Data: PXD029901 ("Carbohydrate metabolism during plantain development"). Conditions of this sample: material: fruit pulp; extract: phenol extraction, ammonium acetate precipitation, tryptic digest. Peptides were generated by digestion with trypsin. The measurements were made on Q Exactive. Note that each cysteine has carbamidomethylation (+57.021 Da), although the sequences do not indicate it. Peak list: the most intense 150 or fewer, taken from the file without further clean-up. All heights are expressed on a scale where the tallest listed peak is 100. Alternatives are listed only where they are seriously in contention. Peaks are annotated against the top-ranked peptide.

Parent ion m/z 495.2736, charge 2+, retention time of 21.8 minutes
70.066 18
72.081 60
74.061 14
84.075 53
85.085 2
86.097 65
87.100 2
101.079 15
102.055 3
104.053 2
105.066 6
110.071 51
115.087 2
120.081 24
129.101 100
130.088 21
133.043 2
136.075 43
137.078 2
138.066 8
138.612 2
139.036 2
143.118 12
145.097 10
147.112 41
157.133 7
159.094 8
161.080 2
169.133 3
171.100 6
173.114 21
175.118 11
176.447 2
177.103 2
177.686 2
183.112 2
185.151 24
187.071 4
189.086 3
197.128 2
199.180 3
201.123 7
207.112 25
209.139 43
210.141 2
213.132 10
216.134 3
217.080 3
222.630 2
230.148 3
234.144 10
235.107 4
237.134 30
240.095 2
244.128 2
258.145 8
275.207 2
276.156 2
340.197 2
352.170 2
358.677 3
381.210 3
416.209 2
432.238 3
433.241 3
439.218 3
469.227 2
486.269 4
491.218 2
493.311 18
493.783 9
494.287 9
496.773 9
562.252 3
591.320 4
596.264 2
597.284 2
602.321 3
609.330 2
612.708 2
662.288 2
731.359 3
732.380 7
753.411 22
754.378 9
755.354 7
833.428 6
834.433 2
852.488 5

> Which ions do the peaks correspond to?
72.08: immonium V
74.06: immonium T
110.07: immonium H
120.08: immonium F
129.10: y1-H2O
130.09: y1-NH3
147.11: y1
209.14: a2
210.14: a2 13C
216.13: y2-H2O
234.14: y2
237.13: b2
381.21: y3
486.27: p-H2O 2+
591.32: b6-H2O
609.33: b6
753.41: y7
852.49: y8

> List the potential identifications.
HVTVTAFSK - 0.98

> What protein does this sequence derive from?
Pyruvate dehydrogenase E1 component subunit beta (GSMUA_279220.1, A0A8D7A303, Musa acuminata), residues 248 to 256 (not unique: other genes encoding it, 1).

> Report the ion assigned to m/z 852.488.
The signal at m/z 852.488 is annotated y8: the last 8 residues (VTVTAFSK), charge 1+.

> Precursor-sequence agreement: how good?
Calculated m/z: 495.2744; error: -1.5 ppm.

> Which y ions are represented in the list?
y1, y2, y3, y7 and y8.